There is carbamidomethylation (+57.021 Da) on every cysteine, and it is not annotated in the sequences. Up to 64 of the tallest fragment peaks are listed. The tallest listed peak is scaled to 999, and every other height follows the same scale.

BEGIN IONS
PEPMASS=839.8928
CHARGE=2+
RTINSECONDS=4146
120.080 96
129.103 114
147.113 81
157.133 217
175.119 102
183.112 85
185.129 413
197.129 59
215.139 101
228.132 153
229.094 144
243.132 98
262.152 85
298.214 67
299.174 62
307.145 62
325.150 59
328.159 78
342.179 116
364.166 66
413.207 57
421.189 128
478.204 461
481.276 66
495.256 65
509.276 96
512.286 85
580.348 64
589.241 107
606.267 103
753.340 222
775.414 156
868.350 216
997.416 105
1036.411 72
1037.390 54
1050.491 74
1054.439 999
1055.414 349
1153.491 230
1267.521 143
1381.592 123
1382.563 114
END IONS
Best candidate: IALNNVGEDFQGGGCK 0.99
Molecular formula: C70H111N21O25S
Precursor error: -4.2 ppm
Bonds covered: 14 of 15
From protein: Procollagen-lysine,2-oxoglutarate 5-dioxygenase 2 (Plod2, Q811A3)
Residues: 676-691
Taxon: Rattus norvegicus
Precursor neutral mass: 1677.771 Da
Termini: one end was not made by the enzyme
Annotation: {"120.080": "imm F", "129.103": "y1-H2O", "147.113": "y1", "157.133": "a2", "185.129": "b2", "229.094": "int. NN", "298.214": "b3", "299.174": "int. ALN", "307.145": "y2", "342.179": "int. LNN", "364.166": "y3", "421.189": "y4", "478.204": "y5", "509.276": "b5-NH3", "589.241": "y6-NH3", "606.267": "y6", "753.340": "y7", "868.350": "y8", "997.416": "y9", "1036.411": "y10-H2O", "1037.390": "y10-NH3", "1054.439": "y10", "1153.491": "y11", "1267.521": "y12", "1381.592": "y13"}

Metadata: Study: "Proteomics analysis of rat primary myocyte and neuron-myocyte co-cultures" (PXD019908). Organism of origin: Rattus norvegicus. Cell lysates run briefly into SDS-PAGE, in-gel reduction, alkylation and trypsin digestion; nanoLC on 50 cm C18 column with 2 h gradient, Q Exactive label-free DDA. The enzyme used for digestion was trypsin. These spectra were measured on Q Exactive.